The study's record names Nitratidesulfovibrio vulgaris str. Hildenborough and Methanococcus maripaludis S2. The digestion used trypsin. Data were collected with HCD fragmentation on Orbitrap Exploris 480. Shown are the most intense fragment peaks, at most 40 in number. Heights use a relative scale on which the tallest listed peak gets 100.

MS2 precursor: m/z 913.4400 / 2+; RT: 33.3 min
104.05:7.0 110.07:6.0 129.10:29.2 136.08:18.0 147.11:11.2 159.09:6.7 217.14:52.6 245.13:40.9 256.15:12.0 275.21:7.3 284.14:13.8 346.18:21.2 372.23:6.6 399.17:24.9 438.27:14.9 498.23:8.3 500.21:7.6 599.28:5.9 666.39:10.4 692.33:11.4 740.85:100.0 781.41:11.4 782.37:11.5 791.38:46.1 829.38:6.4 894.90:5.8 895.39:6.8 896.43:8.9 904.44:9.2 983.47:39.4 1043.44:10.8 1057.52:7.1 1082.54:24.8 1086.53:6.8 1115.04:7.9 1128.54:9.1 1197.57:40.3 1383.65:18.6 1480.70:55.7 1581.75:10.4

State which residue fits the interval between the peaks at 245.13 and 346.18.
Subtraction gives 101.05, which matches the residue mass of threonine (T) (101.05).

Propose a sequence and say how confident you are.
MITPWDVSDDLDYKK
Reliability: 99%

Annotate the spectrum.
M immonium (104.05), y1-H2O (129.10), Y immonium (136.08), y1 (147.11), W immonium (159.09), a2 (217.14), b2 (245.13), internal PW-CO (256.15), y2 (275.21), internal PW (284.14), b3 (346.18), internal PWD (399.17), y3 (438.27), internal PWDV (498.23), internal TPWD (500.21), y10++ (599.28), y5 (666.39), y11++ (692.33), y12++ (740.85), y6 (781.41), y13-H2O++ (782.37), y13++ (791.38), y7 (896.43), precursor-H2O++ (904.44), y8 (983.47), y9 (1082.54), y10 (1197.57), y11 (1383.65), y12 (1480.70), y13 (1581.75)